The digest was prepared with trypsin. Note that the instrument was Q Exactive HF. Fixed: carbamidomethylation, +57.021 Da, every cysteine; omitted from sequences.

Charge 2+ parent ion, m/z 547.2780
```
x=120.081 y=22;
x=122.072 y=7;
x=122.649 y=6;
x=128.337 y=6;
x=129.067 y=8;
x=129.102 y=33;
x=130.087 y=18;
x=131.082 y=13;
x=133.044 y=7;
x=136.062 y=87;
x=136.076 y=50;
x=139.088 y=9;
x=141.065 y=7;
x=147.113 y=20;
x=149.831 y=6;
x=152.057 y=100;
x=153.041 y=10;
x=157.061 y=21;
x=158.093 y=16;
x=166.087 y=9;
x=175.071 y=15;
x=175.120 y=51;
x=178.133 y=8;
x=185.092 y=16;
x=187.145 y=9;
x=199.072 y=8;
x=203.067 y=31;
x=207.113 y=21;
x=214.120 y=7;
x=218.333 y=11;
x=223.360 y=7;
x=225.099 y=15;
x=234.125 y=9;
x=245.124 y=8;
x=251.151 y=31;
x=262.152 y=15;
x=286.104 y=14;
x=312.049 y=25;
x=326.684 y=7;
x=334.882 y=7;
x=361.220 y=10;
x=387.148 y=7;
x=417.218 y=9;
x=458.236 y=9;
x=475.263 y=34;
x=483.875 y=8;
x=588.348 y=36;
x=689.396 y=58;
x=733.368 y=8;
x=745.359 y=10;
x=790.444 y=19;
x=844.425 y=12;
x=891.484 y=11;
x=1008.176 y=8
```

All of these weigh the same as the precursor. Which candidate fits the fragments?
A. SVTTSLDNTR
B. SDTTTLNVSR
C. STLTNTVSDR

Candidate B: SDTTTLNVSR. For the b and y ions, the match counts are 1 for A, 9 for B and 1 for C.

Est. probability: 0.99
Interpreted peaks:
y1-NH3: 158.093
a2: 175.071
y1: 175.120
b2: 203.067
y2-NH3: 245.124
y2: 262.152
b3-H2O: 286.104
y3: 361.220
b4-H2O: 387.148
y4-NH3: 458.236
y4: 475.263
y5: 588.348
y6: 689.396
y7: 790.444
y8: 891.484